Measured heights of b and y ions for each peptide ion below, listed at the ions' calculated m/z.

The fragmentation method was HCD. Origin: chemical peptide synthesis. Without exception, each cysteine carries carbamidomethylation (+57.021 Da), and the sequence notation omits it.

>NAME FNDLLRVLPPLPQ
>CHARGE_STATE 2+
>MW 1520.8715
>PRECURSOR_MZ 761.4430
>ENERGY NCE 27
mz | int | annotation
:-: | :-: | :-:
1278.757 | 62 | b11
1068.620 | 2 | b9
971.567 | 51 | b8
919.572 | 1 | y8
858.483 | 3 | b7
688.408 | 2 | b12++
639.882 | 4 | b11++
583.340 | 5 | b10++
551.319 | 64 | y5
534.814 | 3 | b9++
454.266 | 2 | y4
244.129 | 100 | y2
147.076 | 5 | y1

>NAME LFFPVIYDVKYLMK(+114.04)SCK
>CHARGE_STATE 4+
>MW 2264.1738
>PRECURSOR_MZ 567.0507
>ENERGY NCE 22
mz | int | annotation
:-: | :-: | :-:
929.484 | 9 | y14++
880.957 | 3 | y13++
831.423 | 18 | y12++
774.881 | 54 | y11++
767.354 | 3 | y5
718.037 | 6 | y16+++
717.433 | 9 | b6
693.349 | 22 | y10++
669.014 | 100 | y15+++
636.313 | 9 | y4
635.836 | 10 | y9++
619.992 | 66 | y14+++
604.349 | 19 | b5
586.302 | 3 | y8++
554.618 | 4 | y12+++
516.923 | 17 | y11+++
505.281 | 5 | b4
408.228 | 9 | b3
261.160 | 30 | b2

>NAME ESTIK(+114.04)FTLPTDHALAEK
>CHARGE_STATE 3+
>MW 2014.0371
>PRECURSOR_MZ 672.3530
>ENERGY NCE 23
mz | int | annotation
:-: | :-: | :-:
1195.632 | 3 | y11
1094.584 | 4 | y10
1034.552 | 10 | b8
981.500 | 74 | y9
943.505 | 5 | y16++
934.973 | 4 | b16++
921.468 | 5 | b7
884.447 | 8 | y8
849.465 | 23 | y14++
820.420 | 3 | b6
792.923 | 75 | y13++
783.400 | 5 | y7
674.343 | 3 | b11++
673.352 | 39 | b5
671.854 | 65 | y12++
668.373 | 8 | y6
598.320 | 16 | y11++
547.796 | 17 | y10++
531.314 | 4 | y5
491.254 | 100 | y9++
460.277 | 2 | y4
431.214 | 6 | b4
347.193 | 3 | y3
334.690 | 5 | y6++
318.130 | 7 | b3
276.155 | 2 | y2
217.082 | 4 | b2
147.113 | 9 | y1

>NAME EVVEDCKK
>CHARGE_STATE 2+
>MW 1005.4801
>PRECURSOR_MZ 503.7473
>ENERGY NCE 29
mz | int | annotation
:-: | :-: | :-:
877.445 | 2 | y7
778.376 | 100 | y6
550.265 | 41 | y4
457.229 | 6 | b4
389.692 | 1 | y6++
340.158 | 5 | y5++
275.636 | 3 | y4++
275.208 | 11 | y2
229.118 | 89 | b2
147.113 | 21 | y1

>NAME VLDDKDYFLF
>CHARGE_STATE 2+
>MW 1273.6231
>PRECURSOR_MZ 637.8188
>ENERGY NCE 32
mz | int | annotation
:-: | :-: | :-:
1175.562 | 7 | y9
1109.551 | 9 | b9
1062.478 | 25 | y8
996.467 | 69 | b8
947.451 | 6 | y7
849.399 | 41 | b7
832.424 | 4 | y6
704.329 | 1 | y5
686.336 | 20 | b6
571.309 | 10 | b5
443.214 | 6 | b4
425.203 | 2 | b7++
328.187 | 6 | b3
279.170 | 41 | y2
213.160 | 38 | b2
166.086 | 100 | y1

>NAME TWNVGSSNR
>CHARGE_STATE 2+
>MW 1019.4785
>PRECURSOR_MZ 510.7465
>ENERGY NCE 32
mz | int | annotation
:-: | :-: | :-:
919.438 | 1 | y8
733.359 | 100 | y7
619.316 | 28 | y6
520.247 | 63 | y5
501.246 | 2 | b4
463.226 | 7 | y4
402.177 | 14 | b3
376.194 | 3 | y3
288.134 | 46 | b2
175.119 | 4 | y1

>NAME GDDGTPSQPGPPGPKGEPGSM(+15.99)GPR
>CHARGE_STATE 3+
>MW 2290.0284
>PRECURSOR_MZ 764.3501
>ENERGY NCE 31
mz | int | annotation
:-: | :-: | :-:
1533.748 | 1 | y16
1379.674 | 1 | y14
1282.621 | 3 | y13
1185.568 | 1 | y12
1128.547 | 2 | y11
1002.484 | 1 | y21++
973.973 | 2 | y20++
923.449 | 71 | y19++
903.399 | 5 | y9
874.923 | 11 | y18++
831.407 | 2 | y17++
767.378 | 100 | y16++
718.851 | 9 | y15++
717.335 | 10 | y7
690.340 | 22 | y14++
641.814 | 3 | y13++
593.288 | 1 | y12++
446.152 | 12 | b5
359.171 | 3 | y7++
345.104 | 3 | b4
329.193 | 2 | y3
288.083 | 9 | b3
173.056 | 6 | b2

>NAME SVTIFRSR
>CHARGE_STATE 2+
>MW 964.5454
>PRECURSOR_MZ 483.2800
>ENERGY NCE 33
mz | int | annotation
:-: | :-: | :-:
791.441 | 19 | b7
779.452 | 83 | y6
704.409 | 21 | b6
678.405 | 31 | y5
565.320 | 40 | y4
439.764 | 27 | y7++
418.252 | 12 | y3
390.230 | 92 | y6++
339.706 | 12 | y5++
288.155 | 63 | b3
262.151 | 25 | y2
187.108 | 100 | b2
175.119 | 79 | y1

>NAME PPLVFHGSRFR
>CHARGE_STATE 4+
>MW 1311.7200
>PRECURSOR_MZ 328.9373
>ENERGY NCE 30
mz | int | annotation
:-: | :-: | :-:
759.401 | 9 | y6
622.342 | 18 | y5
559.815 | 96 | y9++
554.334 | 3 | b5
503.272 | 100 | y8++
453.738 | 82 | y7++
407.265 | 16 | b4
405.896 | 3 | y10+++
380.204 | 67 | y6++
335.851 | 2 | y8+++
322.187 | 10 | y2
311.675 | 39 | y5++
308.197 | 14 | b3
283.164 | 2 | y4++
253.805 | 3 | y6+++
195.113 | 2 | b2
175.119 | 32 | y1

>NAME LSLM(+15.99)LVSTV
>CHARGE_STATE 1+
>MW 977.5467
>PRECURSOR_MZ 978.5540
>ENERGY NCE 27
mz | int | annotation
:-: | :-: | :-:
861.475 | 13 | b8
778.438 | 5 | y7
760.427 | 22 | b7
673.395 | 100 | b6
665.354 | 6 | y6
574.327 | 74 | b5
518.318 | 6 | y5
461.243 | 77 | b4
314.207 | 7 | b3
306.166 | 5 | y3